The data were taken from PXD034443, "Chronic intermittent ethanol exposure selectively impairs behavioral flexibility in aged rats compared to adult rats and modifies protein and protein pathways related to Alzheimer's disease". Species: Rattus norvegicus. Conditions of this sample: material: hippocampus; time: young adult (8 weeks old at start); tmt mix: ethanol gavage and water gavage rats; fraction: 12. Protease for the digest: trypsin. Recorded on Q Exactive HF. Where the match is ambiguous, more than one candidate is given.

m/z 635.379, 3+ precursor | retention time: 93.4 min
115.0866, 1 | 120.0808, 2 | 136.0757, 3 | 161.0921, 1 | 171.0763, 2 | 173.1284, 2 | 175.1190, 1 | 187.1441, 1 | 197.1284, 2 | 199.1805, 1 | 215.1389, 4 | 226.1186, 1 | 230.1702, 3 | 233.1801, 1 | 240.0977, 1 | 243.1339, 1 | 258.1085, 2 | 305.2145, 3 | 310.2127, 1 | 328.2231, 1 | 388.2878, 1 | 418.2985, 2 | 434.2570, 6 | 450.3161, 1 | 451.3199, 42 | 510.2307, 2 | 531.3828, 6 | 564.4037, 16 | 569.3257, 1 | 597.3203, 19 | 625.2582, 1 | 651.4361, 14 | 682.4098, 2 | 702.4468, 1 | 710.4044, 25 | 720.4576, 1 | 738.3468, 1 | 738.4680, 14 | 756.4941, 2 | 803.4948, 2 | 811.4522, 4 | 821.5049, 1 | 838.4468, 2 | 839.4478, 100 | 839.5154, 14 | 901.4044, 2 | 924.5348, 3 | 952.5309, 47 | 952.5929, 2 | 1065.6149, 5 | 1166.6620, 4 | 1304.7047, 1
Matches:
  [+304.2071]-EYIEIITSSIK[+304.2071] 99%
Monoisotopic mass: 1903.1163 Da
Explained intensity: 89%
Cleavages seen: 10 of 10
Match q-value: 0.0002
Protein: Protein BRICK1 (Brk1, A6IBT1)
Protein's organism: Rattus norvegicus
Order not shown by the fragments: none
Peaks accounted for: 136.0757 Imm-Y; 187.1441 internal-IT-CO; 197.1284 internal-IT-H2O; 215.1389 internal-IT; 243.1339 internal-IE; 305.2145 whole tag; 310.2127 internal-IIT-H2O; 328.2231 internal-IIT; 434.2570 b1; 451.3199 y1; 564.4037 y2; 569.3257 a2; 597.3203 b2; 651.4361 y3; 682.4098 a3; 710.4044 b3; 720.4576 y4-H2O; 738.4680 y4; 811.4522 a4; 821.5049 y5-H2O; 839.4478 b4; 839.5154 y5; 924.5348 a5; 952.5309 b5; 952.5929 y6; 1065.6149 b6; 1166.6620 b7